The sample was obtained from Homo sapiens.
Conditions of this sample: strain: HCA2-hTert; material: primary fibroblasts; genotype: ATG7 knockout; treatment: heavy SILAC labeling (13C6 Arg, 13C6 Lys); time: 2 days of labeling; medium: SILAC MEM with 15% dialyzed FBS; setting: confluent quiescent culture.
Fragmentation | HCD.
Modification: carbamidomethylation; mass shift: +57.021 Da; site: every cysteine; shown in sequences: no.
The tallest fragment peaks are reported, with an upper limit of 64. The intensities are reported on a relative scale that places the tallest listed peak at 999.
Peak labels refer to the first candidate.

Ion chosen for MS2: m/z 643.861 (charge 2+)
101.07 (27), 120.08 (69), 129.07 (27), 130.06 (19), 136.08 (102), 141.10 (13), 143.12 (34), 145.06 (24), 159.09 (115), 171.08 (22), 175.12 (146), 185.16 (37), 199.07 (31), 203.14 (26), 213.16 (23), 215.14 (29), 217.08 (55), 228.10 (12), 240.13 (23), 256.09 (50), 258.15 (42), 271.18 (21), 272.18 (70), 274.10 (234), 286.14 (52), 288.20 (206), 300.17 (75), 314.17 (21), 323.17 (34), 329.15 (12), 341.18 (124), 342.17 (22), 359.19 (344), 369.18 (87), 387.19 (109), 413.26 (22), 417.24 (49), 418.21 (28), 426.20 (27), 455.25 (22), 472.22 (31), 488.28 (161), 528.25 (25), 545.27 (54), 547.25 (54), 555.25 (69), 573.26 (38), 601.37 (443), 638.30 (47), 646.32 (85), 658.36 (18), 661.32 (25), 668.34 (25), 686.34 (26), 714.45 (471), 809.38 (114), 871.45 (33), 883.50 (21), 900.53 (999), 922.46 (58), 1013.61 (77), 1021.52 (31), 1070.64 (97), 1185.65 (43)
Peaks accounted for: 159.09 = imm. W, 175.12 = y1, 199.07 = b2-H2O, 217.08 = b2, 256.09 = b3-H2O, 271.18 = y2-NH3, 272.18 = IW-CO internal, 274.10 = b3, 286.14 = N[+0.9840]GI internal, 288.20 = y2, 300.17 = IW internal, 314.17 = LAE internal, 359.19 = a4, 369.18 = b4-H2O, 387.19 = b4, 413.26 = IWI internal, 417.24 = y3, 472.22 = N[+0.9840]GIW internal, 488.28 = y4, 545.27 = a5, 555.25 = b5-H2O, 573.26 = b5, 601.37 = y5, 658.36 = a6, 668.34 = b6-H2O, 686.34 = b6, 714.45 = y6, 883.50 = y7-NH3, 900.53 = y7, 1013.61 = y8, 1070.64 = y9, 1185.65 = y10
Candidate: TN[+0.9840]GIWILAELR 0.99
Modifications: deamidation on N2
Matched intensity: 77%
Cleavages seen: 10 of 10
From protein: AP-2 complex subunit beta (AP2B1, P63010)
Location: 894-904
Taxon: Homo sapiens
Probable second peptide in the scan: GSTTATFAAVVLYVENER, charge 3, m/z 643.33; its peaks: 145.06 = b2, 418.21 = y3, 547.25 = y4, 646.32 = y5, 809.38 = y6, 922.46 = y7